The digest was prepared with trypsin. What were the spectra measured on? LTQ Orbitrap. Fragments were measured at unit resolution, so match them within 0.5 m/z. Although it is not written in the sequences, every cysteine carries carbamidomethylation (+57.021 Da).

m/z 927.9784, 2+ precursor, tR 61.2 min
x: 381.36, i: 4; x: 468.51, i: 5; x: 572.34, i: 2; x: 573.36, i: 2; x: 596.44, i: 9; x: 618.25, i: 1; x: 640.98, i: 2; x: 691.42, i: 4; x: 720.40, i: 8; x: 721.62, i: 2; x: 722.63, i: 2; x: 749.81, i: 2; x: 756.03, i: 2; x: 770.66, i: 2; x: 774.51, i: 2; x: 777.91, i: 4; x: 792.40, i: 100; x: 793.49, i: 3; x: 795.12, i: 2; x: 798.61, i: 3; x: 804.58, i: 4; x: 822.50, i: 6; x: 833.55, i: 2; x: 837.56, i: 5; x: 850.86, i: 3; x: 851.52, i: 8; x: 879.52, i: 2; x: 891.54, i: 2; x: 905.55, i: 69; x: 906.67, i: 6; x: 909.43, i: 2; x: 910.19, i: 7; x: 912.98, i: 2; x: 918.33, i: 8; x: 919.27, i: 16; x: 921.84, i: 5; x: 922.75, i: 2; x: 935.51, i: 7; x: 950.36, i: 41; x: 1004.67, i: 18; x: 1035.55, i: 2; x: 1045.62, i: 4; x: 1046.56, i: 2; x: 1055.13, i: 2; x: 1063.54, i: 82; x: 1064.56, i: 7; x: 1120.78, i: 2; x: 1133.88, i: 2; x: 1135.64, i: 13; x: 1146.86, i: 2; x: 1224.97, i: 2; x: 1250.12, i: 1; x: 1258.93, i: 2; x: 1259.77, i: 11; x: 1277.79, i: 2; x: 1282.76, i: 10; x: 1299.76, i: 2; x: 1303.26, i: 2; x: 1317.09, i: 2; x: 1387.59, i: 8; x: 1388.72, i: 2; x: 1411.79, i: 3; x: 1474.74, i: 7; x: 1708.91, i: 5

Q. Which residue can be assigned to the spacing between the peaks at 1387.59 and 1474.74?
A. That is a gap of 87.15, so it matches serine (S) (residue mass 87.03).

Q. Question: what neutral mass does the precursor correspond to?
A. 1853.942 Da, found by subtracting 1.00728 from the m/z and multiplying the difference by 2.

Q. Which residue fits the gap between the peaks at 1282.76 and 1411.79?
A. The residue matching the gap of 129.03 is glutamate (E), residue mass 129.04.

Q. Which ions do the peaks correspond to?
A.
y3	381.36
y4	468.51
y6	596.44
y8	792.40
y9	905.55
y10	1004.67
y11	1135.64
y12	1282.76
y13	1411.79
y14^2	770.66
b5	573.36
b6	720.40
b7	851.52
b8	950.36
b9	1063.54
b11	1259.77
b13	1387.59
b14	1474.74
b16	1708.91
y8-H2O	774.51
b9-H2O	1045.62
a9	1035.55
p-H2O^2	919.27
y8 M+1	793.49
y9 M+1	906.67
b9 M+1	1064.56
b13 M+1	1388.72

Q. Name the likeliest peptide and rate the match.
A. LAMQEFMVLPVGASSFK
How sure: 99%